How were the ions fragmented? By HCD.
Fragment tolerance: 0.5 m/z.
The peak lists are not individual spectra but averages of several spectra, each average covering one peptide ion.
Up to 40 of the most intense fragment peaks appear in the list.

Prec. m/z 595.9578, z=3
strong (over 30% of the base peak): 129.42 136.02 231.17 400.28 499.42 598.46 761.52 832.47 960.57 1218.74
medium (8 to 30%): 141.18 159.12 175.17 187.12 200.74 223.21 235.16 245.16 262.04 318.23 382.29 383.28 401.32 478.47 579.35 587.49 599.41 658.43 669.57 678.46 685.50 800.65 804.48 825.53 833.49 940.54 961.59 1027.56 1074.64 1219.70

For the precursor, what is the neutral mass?
The calculation (m/z − 1.00728) × 3 returns 1784.852 Da.

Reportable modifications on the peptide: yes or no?
Yes, the peptide carries oxidation on M4.

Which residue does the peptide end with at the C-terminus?
Residue: arginine (R).

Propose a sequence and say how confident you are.
GEPM[+15.9949]HPATSTYVVPQR
Estimated confidence: 99%

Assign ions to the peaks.
m/z 136.02: imm(Y)
m/z 400.28: y3
m/z 598.46: y5
m/z 499.42: y4
m/z 761.52: y6
m/z 1218.74: y11
m/z 175.17: y1
m/z 159.12: a2
m/z 678.46: y12(2+)
m/z 382.29: y3-H2O
m/z 1219.70: y11 isotope
m/z 401.32: y3 isotope
m/z 200.74: y3(2+)
m/z 669.57: y12-H2O(2+)
m/z 800.65: y14(2+)
m/z 187.12: b2
m/z 599.41: y5 isotope

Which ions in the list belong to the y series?
y1, y3, y4, y5, y6, y11, y12 and y14.

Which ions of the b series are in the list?
b2.

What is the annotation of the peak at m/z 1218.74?
m/z 1218.74: y11, the last 11 residues (PATSTYVVPQR), charge 1+.